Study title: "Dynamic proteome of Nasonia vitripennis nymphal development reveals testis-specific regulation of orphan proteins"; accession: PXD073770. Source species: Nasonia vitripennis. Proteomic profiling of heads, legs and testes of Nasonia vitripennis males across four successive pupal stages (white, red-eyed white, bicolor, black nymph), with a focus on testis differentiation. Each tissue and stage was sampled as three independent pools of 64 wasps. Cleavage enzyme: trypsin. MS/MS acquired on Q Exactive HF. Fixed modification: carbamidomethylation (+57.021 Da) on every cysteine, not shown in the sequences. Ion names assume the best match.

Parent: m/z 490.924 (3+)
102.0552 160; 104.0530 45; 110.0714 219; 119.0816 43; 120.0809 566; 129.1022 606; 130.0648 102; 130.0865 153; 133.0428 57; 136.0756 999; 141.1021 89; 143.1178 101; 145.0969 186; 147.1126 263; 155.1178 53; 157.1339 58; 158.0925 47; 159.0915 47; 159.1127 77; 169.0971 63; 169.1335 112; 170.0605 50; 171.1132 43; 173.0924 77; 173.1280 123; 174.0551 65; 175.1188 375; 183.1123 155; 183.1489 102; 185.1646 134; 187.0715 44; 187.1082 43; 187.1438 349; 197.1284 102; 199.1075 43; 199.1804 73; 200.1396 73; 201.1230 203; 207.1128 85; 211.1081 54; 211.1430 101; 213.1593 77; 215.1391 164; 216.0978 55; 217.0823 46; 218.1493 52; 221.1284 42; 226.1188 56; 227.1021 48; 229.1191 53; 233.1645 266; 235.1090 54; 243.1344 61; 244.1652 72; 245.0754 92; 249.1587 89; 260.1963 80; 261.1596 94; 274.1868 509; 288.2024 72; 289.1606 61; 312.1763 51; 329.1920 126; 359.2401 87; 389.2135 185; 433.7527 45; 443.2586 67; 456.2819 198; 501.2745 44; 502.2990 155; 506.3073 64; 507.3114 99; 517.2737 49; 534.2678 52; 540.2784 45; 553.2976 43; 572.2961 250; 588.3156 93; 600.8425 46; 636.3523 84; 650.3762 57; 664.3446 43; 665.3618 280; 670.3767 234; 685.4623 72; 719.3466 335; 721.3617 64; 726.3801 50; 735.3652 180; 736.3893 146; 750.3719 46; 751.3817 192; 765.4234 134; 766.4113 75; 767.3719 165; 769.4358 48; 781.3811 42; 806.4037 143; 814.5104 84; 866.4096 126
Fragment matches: 175.1188 y_1, 274.1868 y_2, 389.2135 y_3, 502.2990 y_4, 665.3618 y_5, 736.3893 y_6, 443.2586 b_5, 572.2961 b_6, 735.3652 b_7, 806.4037 b_8, 158.0925 y_1-17, 169.0971 b_2-17, 102.0552 immonium E, 136.0756 immonium Y
Sequence: KGSGLEYAYIDVR
Assignment confidence: 0.99
Other candidates: none found
Chemical formula: C66H103N17O21 | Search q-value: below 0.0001 | From protein: Dynein light intermediate chain (100122511, A0A7M7G874)